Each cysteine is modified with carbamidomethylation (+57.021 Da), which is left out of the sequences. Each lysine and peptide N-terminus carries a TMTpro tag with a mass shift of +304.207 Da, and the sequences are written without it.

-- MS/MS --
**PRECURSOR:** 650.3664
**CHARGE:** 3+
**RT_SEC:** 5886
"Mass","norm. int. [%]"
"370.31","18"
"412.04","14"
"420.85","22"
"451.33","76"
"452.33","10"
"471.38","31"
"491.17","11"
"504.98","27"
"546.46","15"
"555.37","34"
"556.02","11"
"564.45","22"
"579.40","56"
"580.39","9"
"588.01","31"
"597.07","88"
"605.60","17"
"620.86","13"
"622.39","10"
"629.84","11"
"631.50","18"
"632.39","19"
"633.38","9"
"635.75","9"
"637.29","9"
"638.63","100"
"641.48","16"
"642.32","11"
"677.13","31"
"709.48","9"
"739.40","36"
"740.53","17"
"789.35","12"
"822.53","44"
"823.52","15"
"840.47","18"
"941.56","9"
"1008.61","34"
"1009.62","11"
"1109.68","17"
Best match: LQYLWTTCQK (0.99)
Modified residues: only the fixed ones; Elemental formula: C77[13C]14H143N17[15N]4O23S; Precursor mass error: +1.9 ppm; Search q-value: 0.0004; Organism: Rattus norvegicus; Neutral mass: 1948.077 Da; Order taken from the database: L1-Y3
Annotated peaks: 597.07 is b7-H2O 2+; 451.33 is y1; 579.40 is y2; 822.53 is b4; 739.40 is y3; 1008.61 is b5; 555.37 is b6 2+; 471.38 is y5 2+; 677.13 is b8-H2O 2+; 504.98 is b5 2+; 420.85 is y4 2+; 564.45 is y6 2+; 370.31 is y3 2+; 840.47 is y4; 1109.68 is b6; 740.53 is y3 13C; 823.52 is b4 13C; 546.46 is b2 or b6-H2O 2+; 620.86 is y7 2+; 1009.62 is b5 13C; 452.33 is y1 13C; 941.56 is y5; 580.39 is y2 13C; 709.48 is b3

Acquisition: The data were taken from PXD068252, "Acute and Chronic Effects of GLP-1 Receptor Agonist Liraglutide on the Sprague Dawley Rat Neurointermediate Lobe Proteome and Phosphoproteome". The sample was obtained from Rattus norvegicus. Conditions of this sample: material: neurointermediate lobe of pituitary; strain: Sprague Dawley; fraction: 10. The sample was digested using trypsin. Mass spectrometer: Orbitrap Fusion Lumos. Fragmentation method: CID. Low-resolution MS/MS; allow 0.5 m/z on fragment masses.